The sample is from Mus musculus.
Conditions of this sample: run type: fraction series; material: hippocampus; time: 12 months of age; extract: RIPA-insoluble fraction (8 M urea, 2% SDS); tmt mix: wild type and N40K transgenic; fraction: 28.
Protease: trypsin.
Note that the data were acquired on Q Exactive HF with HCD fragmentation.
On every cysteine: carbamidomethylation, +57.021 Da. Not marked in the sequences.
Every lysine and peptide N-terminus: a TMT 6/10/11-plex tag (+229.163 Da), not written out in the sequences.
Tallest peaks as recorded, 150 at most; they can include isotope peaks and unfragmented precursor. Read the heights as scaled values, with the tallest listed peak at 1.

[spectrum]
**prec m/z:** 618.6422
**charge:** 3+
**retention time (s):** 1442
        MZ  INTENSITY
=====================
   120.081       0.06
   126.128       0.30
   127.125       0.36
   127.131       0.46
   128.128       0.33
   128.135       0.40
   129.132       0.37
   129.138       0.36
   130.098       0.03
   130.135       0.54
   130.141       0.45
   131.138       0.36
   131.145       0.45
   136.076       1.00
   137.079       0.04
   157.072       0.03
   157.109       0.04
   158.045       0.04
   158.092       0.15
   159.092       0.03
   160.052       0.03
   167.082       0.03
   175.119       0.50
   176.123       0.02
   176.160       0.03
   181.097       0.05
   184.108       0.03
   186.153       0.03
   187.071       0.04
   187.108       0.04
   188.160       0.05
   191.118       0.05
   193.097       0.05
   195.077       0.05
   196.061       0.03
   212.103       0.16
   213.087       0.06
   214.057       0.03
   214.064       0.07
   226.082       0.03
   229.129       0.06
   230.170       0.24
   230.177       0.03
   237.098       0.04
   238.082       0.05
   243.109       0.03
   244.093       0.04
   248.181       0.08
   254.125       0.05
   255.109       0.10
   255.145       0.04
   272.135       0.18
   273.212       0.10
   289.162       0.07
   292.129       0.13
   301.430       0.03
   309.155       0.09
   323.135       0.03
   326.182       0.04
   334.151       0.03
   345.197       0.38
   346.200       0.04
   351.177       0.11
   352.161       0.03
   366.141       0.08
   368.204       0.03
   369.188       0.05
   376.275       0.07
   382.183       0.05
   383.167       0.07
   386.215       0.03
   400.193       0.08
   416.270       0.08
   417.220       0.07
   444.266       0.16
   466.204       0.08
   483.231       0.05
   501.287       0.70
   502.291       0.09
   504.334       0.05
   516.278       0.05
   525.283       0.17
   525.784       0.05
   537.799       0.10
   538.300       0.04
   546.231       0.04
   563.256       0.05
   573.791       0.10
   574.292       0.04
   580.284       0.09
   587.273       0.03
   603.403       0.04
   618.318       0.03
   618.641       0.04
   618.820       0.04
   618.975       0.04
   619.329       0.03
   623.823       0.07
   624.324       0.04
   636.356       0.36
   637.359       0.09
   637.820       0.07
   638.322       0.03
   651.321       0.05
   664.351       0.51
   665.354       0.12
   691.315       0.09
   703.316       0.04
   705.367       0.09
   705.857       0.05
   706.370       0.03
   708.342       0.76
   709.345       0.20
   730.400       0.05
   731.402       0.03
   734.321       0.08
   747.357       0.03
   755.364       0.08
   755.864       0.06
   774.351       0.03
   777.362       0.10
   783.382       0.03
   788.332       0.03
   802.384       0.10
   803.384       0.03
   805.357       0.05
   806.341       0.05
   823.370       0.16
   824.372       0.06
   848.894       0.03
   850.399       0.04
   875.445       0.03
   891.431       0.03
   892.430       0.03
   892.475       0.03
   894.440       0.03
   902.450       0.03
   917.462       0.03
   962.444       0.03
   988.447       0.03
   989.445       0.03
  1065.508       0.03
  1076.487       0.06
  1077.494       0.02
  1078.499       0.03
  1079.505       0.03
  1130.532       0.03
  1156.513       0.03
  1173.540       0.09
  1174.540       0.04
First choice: DVGYPNRDGAYQNR (confidence 0.99)
Mods: only the fixed ones | Molecular formula: C76[13C]4H121N24[15N]O26 | Theoretical neutral mass: 1852.9019 Da | Precursor error: +1.5 ppm | Explained intensity: 76% | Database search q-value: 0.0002 | Protein match: IQ motif and SEC7 domain-containing protein 2 (Iqsec2, Q5DU25) | Residues: 113-126 | Taxon: Mus musculus | Order taken from the database: P5-N6
Assignments: 126.128 [tag reporter]; 127.125 [tag reporter]; 127.131 [tag reporter]; 128.128 [tag reporter]; 128.135 [tag reporter]; 129.132 [tag reporter]; 129.138 [tag reporter]; 130.135 [tag reporter]; 130.141 [tag reporter]; 131.138 [tag reporter]; 131.145 [tag reporter]; 136.076 [immonium Y]; 137.079 [immonium Y iso1]; 157.109 [y1-H2O]; 158.092 [y1-NH3]; 175.119 [y1]; 176.123 [y1 iso1]; 184.108 [internal-PN-CO]; 212.103 [internal-PN]; 230.170 [intact tag]; 243.109 [internal-QN]; 244.093 [internal-DGA]; 272.135 [y2-NH3]; 289.162 [y2]; 292.129 [internal-YQ]; 345.197 [b1]; 346.200 [b1 iso1]; 368.204 [internal-PNR]; 400.193 [y3-NH3]; 416.270 [a2]; 417.220 [y3]; 444.266 [b2]; 483.231 [internal-PNRD]; 501.287 [b3]; 502.291 [b3 iso1]; 516.278 [b7++]; 563.256 [y4-NH3]; 573.791 [b8++]; 574.292 [b8++ iso1]; 580.284 [y4]; 587.273 [y10-NH3++]; 618.641 [parent+++]; 618.975 [parent+++ iso1]; 636.356 [a4]; 637.359 [a4 iso1]; 637.820 [b10++]; 638.322 [b10++ iso1]; 651.321 [y5]; 664.351 [b4]; 665.354 [b4 iso1]; 691.315 [y6-NH3]; 708.342 [y6]; 709.345 [y6 iso1]; 755.364 [y13++]; 755.864 [y13++ iso1]; 783.382 [b12++]; 805.357 [y7-H2O]; 806.341 [y7-NH3]; 823.370 [y7]; 824.372 [y7 iso1]; 875.445 [b6]; 962.444 [y8-NH3]; 1076.487 [y9-NH3]; 1077.494 [y9-NH3 iso1]; 1078.499 [y9-NH3 iso2]; 1079.505 [y9-NH3 iso3]; 1173.540 [y10-NH3]; 1174.540 [y10-NH3 iso1]